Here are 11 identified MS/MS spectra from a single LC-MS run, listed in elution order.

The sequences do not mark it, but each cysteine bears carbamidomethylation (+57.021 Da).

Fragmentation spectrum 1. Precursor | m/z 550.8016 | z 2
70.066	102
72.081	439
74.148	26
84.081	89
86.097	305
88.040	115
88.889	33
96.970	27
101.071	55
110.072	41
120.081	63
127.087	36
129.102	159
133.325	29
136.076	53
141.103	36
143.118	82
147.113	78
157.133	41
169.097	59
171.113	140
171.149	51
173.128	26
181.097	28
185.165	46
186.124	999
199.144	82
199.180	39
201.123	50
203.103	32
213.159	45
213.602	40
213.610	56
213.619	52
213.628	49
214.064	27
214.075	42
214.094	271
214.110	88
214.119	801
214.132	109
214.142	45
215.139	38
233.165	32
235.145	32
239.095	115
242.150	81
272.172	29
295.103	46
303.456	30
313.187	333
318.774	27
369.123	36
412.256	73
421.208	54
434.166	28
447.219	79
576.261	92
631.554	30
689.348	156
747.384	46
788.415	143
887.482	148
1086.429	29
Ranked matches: {"NVVVLEANDK": "99%"}
Mass error: +1.2 ppm
What each peak is: 147.113 = y1+, 447.219 = y4+, 576.261 = y5+, 689.348 = y6+, 788.415 = y7+, 887.482 = y8+, 214.119 = b2+, 313.187 = b3+, 412.256 = b4+, 129.102 = y1-H2O+, 186.124 = a2+, 171.149 = int(VV-CO), 185.165 = int(VL-CO), 199.144 = int(VV), 213.159 = int(VL), 72.081 = V immonium, 84.081 = K-NH3 immonium, 86.097 = L/I immonium, 88.040 = D immonium

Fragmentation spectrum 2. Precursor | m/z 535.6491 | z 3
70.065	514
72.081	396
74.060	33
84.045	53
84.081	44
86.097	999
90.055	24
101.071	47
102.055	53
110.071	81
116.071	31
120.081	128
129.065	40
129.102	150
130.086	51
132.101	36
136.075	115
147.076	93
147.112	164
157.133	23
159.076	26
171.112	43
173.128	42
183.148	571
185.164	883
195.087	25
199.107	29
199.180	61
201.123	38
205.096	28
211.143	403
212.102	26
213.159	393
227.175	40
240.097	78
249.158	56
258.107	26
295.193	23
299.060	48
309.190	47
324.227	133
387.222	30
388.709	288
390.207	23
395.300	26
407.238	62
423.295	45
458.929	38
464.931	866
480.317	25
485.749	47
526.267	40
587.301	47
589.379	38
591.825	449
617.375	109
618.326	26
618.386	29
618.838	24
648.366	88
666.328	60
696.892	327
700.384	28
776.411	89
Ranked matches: {"LVPILVGHPSASTSVK": "90%"}
Mass error: -2.7 ppm
Source protein: Protein MEMO1 (CNAG_02444, J9VUM6)
What each peak is: 147.112 = y1+, 74.060 = y1++, 776.411 = y8+, 388.709 = y8++, 485.749 = y10++, 591.825 = y12++, 648.366 = y13++, 696.892 = y14++, 464.931 = y14+++, 213.159 = b2+, 423.295 = b4+, 129.102 = y1-H2O+, 130.086 = y1-NH3+, 185.164 = a2+, 395.300 = a4+, 159.076 = int(SA), 183.148 = int(PI-CO), 195.087 = int(GH), 199.180 = int(IL-CO), 211.143 = int(PI), 227.175 = int(IL), 324.227 = int(PIL), 407.238 = int(LVGH), 480.317 = int(PILVG), 617.375 = int(PILVGH), 70.065 = P immonium, 72.081 = V immonium, 84.081 = K-NH3 immonium, 86.097 = L/I immonium, 110.071 = H immonium

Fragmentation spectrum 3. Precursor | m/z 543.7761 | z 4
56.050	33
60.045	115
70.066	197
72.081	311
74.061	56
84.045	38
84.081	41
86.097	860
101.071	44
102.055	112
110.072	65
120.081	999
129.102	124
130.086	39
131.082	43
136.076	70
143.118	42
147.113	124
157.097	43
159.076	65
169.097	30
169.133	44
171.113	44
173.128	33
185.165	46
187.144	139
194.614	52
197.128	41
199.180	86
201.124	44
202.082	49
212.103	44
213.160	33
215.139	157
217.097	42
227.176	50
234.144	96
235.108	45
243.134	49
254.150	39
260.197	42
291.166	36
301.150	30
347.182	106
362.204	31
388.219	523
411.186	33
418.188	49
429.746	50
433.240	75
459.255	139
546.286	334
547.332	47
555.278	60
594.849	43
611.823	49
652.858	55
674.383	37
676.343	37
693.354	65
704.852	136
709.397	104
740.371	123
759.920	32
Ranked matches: {"M(+15.99)RNPSLSLHGIEGAFSAPGSK": "99%"}
Mass error: -1.9 ppm
Source protein: Glutamate carboxypeptidase (CNAG_00176, J9VDE9)
What each peak is: 147.113 = y1+, 74.061 = y1++, 234.144 = y2+, 291.166 = y3+, 388.219 = y4+, 194.614 = y4++, 459.255 = y5+, 546.286 = y6+, 693.354 = y7+, 347.182 = y7++, 418.188 = b3+, 555.278 = b10++, 611.823 = b11++, 676.343 = b12++, 704.852 = b13++, 740.371 = b14++, 129.102 = y1-H2O+, 130.086 = y1-NH3+, 131.082 = int(SA-CO), 143.118 = int(GI-CO), 159.076 = int(SA), 169.097 = int(AP), 171.113 = int(GI), 173.128 = int(SL-CO), 201.124 = int(SL), 212.103 = int(NP), 215.139 = int(IE-CO), 217.097 = int(FS-H2O), 235.108 = int(FS), 243.134 = int(IE), 60.045 = S immonium, 70.066 = P immonium, 84.045 = E-H2O immonium, 84.081 = K-NH3 immonium, 86.097 = L/I immonium, 102.055 = E immonium, 110.072 = H immonium, 120.081 = F immonium

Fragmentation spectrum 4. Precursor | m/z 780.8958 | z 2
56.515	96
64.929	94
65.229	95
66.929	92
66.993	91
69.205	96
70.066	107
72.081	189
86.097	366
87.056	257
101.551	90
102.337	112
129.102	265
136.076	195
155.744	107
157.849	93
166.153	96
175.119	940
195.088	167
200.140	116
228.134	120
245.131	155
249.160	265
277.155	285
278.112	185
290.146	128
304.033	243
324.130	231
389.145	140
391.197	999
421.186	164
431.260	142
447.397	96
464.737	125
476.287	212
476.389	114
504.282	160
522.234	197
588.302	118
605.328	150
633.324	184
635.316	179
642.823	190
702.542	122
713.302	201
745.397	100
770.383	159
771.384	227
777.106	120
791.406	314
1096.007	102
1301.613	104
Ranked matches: {"LYNLEHGVLTMDR": "99%"}
Mass error: +0.3 ppm
Source protein: UTP--glucose-1-phosphate uridylyltransferase (CNAG_02748, J9VMZ2)
What each peak is: 175.119 = y1+, 290.146 = y2+, 421.186 = y3+, 522.234 = y4+, 635.316 = y5+, 791.406 = y7+, 464.737 = y8++, 642.823 = y11++, 277.155 = b2+, 391.197 = b3+, 504.282 = b4+, 633.324 = b5+, 770.383 = b6+, 249.160 = a2+, 476.287 = a4+, 605.328 = a5+, 195.088 = int(HG), 200.140 = int(NL-CO), 228.134 = int(NL), 278.112 = int(YN), 324.130 = int(EHG), 72.081 = V immonium, 86.097 = L/I immonium, 87.056 = N immonium, 136.076 = Y immonium

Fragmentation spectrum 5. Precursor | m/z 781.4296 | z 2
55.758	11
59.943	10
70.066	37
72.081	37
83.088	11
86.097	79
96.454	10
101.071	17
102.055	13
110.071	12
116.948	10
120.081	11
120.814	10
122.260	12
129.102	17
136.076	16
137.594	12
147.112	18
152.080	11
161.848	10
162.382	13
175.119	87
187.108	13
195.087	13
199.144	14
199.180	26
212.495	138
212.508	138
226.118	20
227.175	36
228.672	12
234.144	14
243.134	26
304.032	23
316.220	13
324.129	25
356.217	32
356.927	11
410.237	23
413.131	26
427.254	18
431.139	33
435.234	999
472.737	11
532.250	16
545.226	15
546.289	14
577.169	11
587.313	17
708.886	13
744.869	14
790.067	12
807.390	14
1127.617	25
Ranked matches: {"GAPLATVVFRDPYR": "90%"}
Mass error: +2.2 ppm
Source protein: Large subunit ribosomal protein L8 (CNAG_05232, J9VJ71)
What each peak is: 175.119 = y1+, 435.234 = y3+, 226.118 = b3+, 410.237 = b5+, 1127.617 = b11+, 532.250 = y4-H2O+, 708.886 = y12-NH3++, 101.071 = a2+, 199.144 = int(VV), 70.066 = P immonium, 72.081 = V immonium, 86.097 = L/I immonium, 120.081 = F immonium, 136.076 = Y immonium

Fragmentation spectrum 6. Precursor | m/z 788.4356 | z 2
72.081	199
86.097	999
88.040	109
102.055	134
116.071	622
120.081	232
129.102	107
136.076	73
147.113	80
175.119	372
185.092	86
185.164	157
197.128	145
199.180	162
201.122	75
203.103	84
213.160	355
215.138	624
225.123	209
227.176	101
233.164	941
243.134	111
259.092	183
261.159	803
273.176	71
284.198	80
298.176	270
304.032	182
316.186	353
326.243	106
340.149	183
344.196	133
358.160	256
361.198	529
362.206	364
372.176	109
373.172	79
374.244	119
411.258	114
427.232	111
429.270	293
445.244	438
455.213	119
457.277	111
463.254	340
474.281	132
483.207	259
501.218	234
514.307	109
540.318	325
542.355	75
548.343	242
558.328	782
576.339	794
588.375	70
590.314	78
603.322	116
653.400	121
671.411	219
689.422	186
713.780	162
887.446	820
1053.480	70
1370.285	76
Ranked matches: {"FITTLIPAEGSGLEK": "99%"}
Mass error: +0.7 ppm
Source protein: NAD-binding Rossmann fold oxidoreductase (CNAG_02117, J9VMJ0)
What each peak is: 147.113 = y1+, 590.314 = y6+, 887.446 = y9+, 261.159 = b2+, 362.206 = b3+, 463.254 = b4+, 576.339 = b5+, 689.422 = b6+, 129.102 = y1-H2O+, 344.196 = b3-H2O+, 445.244 = b4-H2O+, 558.328 = b5-H2O+, 671.411 = b6-H2O+, 233.164 = a2+, 548.343 = a5+, 185.092 = int(TT-H2O), 197.128 = int(IT-H2O), 199.180 = int(LI-CO), 203.103 = int(TT), 215.138 = int(IT), 225.123 = int(LE-H2O), 227.176 = int(LI), 243.134 = int(LE), 298.176 = int(ITT-H2O), 316.186 = int(ITT), 429.270 = int(ITTL), 86.097 = L/I immonium, 102.055 = E immonium, 120.081 = F immonium

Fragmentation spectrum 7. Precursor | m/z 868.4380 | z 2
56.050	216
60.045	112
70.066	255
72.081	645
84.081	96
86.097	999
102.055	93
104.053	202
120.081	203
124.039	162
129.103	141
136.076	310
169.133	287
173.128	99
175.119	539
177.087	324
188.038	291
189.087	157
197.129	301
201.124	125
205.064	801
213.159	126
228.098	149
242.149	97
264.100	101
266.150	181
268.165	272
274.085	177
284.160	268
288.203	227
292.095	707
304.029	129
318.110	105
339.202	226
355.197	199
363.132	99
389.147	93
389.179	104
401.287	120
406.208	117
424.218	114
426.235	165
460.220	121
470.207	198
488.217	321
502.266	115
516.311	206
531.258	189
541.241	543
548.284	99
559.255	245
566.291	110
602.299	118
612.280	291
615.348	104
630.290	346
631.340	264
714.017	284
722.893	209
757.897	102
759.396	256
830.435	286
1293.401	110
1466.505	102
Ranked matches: {"GM(+15.99)SPVAAYLAQDDIIR": "99%"}
Mass error: +0.2 ppm
Source protein: Pyruvate carboxylase (CNAG_05907, J9VP17)
What each peak is: 175.119 = y1+, 288.203 = y2+, 401.287 = y3+, 516.311 = y4+, 631.340 = y5+, 759.396 = y6+, 830.435 = y7+, 722.893 = y13++, 205.064 = b2+, 292.095 = b3+, 389.147 = b4+, 488.217 = b5+, 559.255 = b6+, 630.290 = b7+, 757.897 = y14-NH3++, 228.098 = b3-CH4SO+, 274.085 = b3-H2O+, 424.218 = b5-CH4SO+, 470.207 = b5-H2O+, 541.241 = b6-H2O+, 566.291 = b7-CH4SO+, 612.280 = b7-H2O+, 264.100 = a3+, 460.220 = a5+, 531.258 = a6+, 602.299 = a7+, 169.133 = int(PV-CO), 197.129 = int(PV), 242.149 = int(VAA), 266.150 = int(SPV-H2O), 268.165 = int(PVA), 284.160 = int(SPV), 339.202 = int(PVAA), 355.197 = int(SPVA), 502.266 = int(PVAAY), 615.348 = int(PVAAYL), 60.045 = S immonium, 70.066 = P immonium, 72.081 = V immonium, 86.097 = L/I immonium, 104.053 = M immonium, 136.076 = Y immonium

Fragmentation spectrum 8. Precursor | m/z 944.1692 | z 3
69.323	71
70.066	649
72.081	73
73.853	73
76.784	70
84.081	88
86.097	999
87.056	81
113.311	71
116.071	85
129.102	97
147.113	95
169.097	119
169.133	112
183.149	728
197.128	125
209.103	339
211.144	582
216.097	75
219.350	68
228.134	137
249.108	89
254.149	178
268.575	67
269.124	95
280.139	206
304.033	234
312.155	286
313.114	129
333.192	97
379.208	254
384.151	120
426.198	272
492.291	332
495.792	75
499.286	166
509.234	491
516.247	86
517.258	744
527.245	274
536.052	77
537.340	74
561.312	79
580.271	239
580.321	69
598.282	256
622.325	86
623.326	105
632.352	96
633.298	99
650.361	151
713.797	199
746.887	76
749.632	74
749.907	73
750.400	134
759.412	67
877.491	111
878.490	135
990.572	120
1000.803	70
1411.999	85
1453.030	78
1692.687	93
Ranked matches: {"AHAVLSALNIPVDNTAPIPGVFDGQWK": "90%"}
Mass error: +1.6 ppm
Source protein: aldehyde dehydrogenase (NAD(+)) (CNAG_00735, J9VME7)
What each peak is: 147.113 = y1+, 333.192 = y2+, 633.298 = y5+, 517.258 = y9++, 622.325 = y11++, 209.103 = b2+, 280.139 = b3+, 379.208 = b4+, 492.291 = b5+, 650.361 = b7+, 877.491 = b9+, 990.572 = b10+, 495.792 = b10++, 129.102 = y1-H2O+, 561.312 = b6-H2O+, 632.352 = b7-H2O+, 749.907 = b15-H2O++, 750.400 = b15-NH3++, 169.097 = int(AP), 169.133 = int(PV-CO), 183.149 = int(IP-CO), 197.128 = int(PV), 211.144 = int(IP), 216.097 = int(NT), 228.134 = int(LN), 254.149 = int(PGV), 312.155 = int(PVD), 426.198 = int(PVDN), 516.247 = int(PGVFD), 527.245 = int(PVDNT), 598.282 = int(PVDNTA), 70.066 = P immonium, 72.081 = V immonium, 84.081 = K-NH3 immonium, 86.097 = L/I immonium, 87.056 = N immonium

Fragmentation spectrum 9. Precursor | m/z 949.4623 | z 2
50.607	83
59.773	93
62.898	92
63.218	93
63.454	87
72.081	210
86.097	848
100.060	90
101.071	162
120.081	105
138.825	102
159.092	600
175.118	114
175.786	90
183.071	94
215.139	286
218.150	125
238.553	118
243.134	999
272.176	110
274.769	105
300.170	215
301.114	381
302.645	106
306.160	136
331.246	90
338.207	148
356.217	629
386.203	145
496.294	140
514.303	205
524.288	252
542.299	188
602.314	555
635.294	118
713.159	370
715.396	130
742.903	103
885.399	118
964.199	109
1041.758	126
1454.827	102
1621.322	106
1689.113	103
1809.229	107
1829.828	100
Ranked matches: {"ELLWFDYTDLPSEAAK": "90%"}
Mass error: -2.4 ppm
Source protein: Formate dehydrogenase (CNAG_06672, J9VNC5)
What each peak is: 218.150 = y2+, 602.314 = y6+, 715.396 = y7+, 243.134 = b2+, 356.217 = b3+, 542.299 = b4+, 338.207 = b3-H2O+, 524.288 = b4-H2O+, 215.139 = a2+, 514.303 = a4+, 272.176 = int(LW-CO), 300.170 = int(LW), 86.097 = L/I immonium, 120.081 = F immonium, 159.092 = W immonium

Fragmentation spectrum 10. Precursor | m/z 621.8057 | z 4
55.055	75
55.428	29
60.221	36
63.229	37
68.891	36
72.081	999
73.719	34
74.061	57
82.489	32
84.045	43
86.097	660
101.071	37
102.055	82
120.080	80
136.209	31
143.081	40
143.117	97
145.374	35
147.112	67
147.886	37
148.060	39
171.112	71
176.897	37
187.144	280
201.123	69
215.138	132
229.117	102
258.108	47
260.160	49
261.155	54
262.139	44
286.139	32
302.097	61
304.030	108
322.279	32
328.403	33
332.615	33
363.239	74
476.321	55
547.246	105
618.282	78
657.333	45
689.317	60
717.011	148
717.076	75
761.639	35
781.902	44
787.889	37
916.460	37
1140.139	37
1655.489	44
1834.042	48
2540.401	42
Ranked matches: {"TLDDAVDAAVEAGLHFAVAAGNDNK": "90%"}
Mass error: +0.3 ppm
Source protein: Cerevisin (CNAG_04625, J9W0L4)
What each peak is: 147.112 = y1+, 74.061 = y1++, 261.155 = y2+, 547.246 = y5+, 618.282 = y6+, 689.317 = y7+, 657.333 = y13++, 215.138 = b2+, 187.144 = a2+, 143.081 = int(AA), 143.117 = int(AV-CO), 171.112 = int(AV), 201.123 = int(LD-CO), 229.117 = int(LD), 258.108 = int(DAA), 286.139 = int(DAV), 302.097 = int(DDA), 72.081 = V immonium, 84.045 = E-H2O immonium, 86.097 = L/I immonium, 102.055 = E immonium, 120.080 = F immonium

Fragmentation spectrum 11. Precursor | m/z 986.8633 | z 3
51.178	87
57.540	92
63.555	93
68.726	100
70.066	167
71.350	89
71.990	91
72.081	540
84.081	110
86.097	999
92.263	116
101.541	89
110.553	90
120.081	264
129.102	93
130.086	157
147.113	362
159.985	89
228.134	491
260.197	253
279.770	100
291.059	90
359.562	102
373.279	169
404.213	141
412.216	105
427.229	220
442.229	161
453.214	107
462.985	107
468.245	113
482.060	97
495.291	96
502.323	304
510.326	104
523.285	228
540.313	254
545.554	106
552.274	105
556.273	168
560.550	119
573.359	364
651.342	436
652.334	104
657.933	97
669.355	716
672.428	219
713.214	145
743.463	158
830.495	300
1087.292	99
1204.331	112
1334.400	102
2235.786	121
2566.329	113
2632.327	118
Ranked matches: {"INPSGTVPTLVVGNDTFTDSISAVAEIIK": "90%"}
Mass error: +2.8 ppm
Source protein: GST N-terminal domain-containing protein (CNAG_00139, J9VG04)
What each peak is: 147.113 = y1+, 260.197 = y2+, 373.279 = y3+, 502.323 = y4+, 573.359 = y5+, 672.428 = y6+, 743.463 = y7+, 830.495 = y8+, 228.134 = b2+, 412.216 = b4+, 669.355 = b7+, 129.102 = y1-H2O+, 130.086 = y1-NH3+, 552.274 = b6-H2O+, 651.342 = b7-H2O+, 652.334 = b7-NH3+, 442.229 = int(PSGTV), 510.326 = int(PTLVV), 70.066 = P immonium, 72.081 = V immonium, 84.081 = K-NH3 immonium, 86.097 = L/I immonium, 120.081 = F immonium

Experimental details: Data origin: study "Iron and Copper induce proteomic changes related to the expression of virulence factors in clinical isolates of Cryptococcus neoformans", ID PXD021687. The sample comes from Cryptococcus neoformans VNI. The study asks how combined iron and copper exposure changes the cytoplasmic proteome of two clinical isolates of Cryptococcus neoformans var. grubii VNI with high and low pathogenicity. Each isolate was grown in minimal medium with or without 50 µM iron plus 500 µM copper, in four biological replicates, and the conditions were compared by label-free quantitative proteomics. The sample: strain: clinical isolate 2807 (VNI); material: cytoplasmic protein extract of yeast cells; medium: minimal medium. Proteins were subjected to digestion with trypsin. MS/MS acquired on Q Exactive HF.